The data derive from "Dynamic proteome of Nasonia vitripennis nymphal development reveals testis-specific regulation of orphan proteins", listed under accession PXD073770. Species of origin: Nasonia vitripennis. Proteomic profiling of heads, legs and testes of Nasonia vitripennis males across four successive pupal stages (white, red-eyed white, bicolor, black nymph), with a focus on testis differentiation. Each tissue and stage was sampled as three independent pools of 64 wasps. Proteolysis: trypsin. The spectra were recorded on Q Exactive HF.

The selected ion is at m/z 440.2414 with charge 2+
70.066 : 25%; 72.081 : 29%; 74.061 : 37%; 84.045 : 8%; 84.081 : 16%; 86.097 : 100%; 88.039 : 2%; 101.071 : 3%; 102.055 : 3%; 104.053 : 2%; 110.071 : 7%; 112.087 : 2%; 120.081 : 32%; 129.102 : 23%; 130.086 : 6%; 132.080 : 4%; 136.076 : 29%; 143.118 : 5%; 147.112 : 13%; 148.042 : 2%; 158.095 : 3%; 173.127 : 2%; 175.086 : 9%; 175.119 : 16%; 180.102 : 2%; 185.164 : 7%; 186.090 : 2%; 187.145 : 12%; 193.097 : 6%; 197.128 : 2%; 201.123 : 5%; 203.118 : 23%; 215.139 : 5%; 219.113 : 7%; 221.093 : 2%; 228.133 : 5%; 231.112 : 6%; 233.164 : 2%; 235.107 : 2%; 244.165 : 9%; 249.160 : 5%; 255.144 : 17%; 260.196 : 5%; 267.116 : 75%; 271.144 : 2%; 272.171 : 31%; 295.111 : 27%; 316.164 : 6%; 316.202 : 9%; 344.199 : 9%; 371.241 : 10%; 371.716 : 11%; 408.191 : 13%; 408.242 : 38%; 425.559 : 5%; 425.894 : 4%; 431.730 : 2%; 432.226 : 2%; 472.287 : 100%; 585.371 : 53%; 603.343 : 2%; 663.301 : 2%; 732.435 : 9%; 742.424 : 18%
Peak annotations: 175.12: y1 +R | 272.17: y2 +P | 371.24: y3 +V | 472.29: y4 +T | 585.37: y5 +I | 732.44: y6 +F | 295.11: b2 +M(+15.99)F | 408.19: b3 +I | 255.14: y2-NH3 | 228.13: y4-NH3^2 | 231.11: b2-CH4SO | 344.20: b3-CH4SO | 267.12: a2 | 408.24: parent-CH4SO^2 | 431.73: parent-NH3^2 | 173.13: int. TV-CO | 187.15: int. IT-CO | 197.13: int. VP | 201.12: int. TV | 215.14: int. IT | 70.07: imm P | 72.08: imm V | 74.06: imm T | 86.10: imm L/I | 104.05: imm M | 112.09: imm R-NH3 | 120.08: imm F
Best candidate: M(+15.99)FITVPR, high
Mods: oxidation on M1 | Calculated mass: 878.4684 Da | Mass error: -0.2 ppm | Bonds covered: 6 of 6 | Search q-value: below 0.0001 | Protein's organism: Nasonia vitripennis